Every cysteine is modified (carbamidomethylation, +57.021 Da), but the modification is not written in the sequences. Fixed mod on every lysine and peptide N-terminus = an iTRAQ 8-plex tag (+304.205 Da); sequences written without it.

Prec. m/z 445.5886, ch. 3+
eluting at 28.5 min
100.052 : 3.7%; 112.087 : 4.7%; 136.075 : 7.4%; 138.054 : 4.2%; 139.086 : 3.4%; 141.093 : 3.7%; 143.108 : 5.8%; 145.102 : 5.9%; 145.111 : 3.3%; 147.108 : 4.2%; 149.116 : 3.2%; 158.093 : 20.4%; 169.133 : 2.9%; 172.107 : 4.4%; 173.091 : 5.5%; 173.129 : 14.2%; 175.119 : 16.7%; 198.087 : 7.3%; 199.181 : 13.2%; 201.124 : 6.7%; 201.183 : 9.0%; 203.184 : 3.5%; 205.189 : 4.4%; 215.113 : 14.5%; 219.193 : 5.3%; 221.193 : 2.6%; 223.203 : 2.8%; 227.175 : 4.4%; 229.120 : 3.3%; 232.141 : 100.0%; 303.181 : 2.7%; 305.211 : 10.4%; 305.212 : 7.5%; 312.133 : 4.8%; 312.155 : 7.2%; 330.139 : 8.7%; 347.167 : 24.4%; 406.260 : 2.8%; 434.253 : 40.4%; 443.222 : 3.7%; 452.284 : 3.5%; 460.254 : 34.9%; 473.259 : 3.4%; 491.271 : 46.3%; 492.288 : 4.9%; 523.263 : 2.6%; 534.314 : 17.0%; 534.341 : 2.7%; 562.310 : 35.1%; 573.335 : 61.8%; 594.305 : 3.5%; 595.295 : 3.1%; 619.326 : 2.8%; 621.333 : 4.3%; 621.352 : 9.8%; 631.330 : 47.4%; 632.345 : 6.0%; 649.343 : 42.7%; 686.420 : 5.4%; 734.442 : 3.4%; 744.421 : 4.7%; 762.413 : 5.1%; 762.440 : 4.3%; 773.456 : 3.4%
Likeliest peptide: EGASILLDGR - very high
Backbone bonds with an ion: 9 of 9 | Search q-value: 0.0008 | Source protein: methylmalonate-semialdehyde dehydrogenase (CoA acylating) (ALDH6A1, A0ABI8AAA9) | Residues: 412-421 | Neutral mass: 1333.744 Da | Order taken from the database: none
Explained peaks:
  112.087 Imm-R-17
  158.093 y1-17
  173.129 int SI-28
  175.119 y1
  199.181 int IL-28
  201.124 int SI
  215.113 y2-17
  227.175 int IL
  229.120 int LD
  232.141 y2
  305.212 intact tag
  330.139 y3-17
  347.167 y3
  406.260 a1
  434.253 b1
  443.222 y4-17
  460.254 y4
  473.259 b2-18
  491.271 b2
  534.314 a3
  562.310 b3
  573.335 y5
  621.352 a4
  631.330 b4-18
  649.343 b4
  686.420 y6
  744.421 b5-18
  762.440 b5
  773.456 y7

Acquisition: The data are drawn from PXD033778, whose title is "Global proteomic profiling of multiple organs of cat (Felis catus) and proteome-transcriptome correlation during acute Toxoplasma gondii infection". The sample was sourced from Felis catus. Sample details: time: 7 days post-infection. Proteins were subjected to digestion with trypsin. Which instrument? TripleTOF 5600.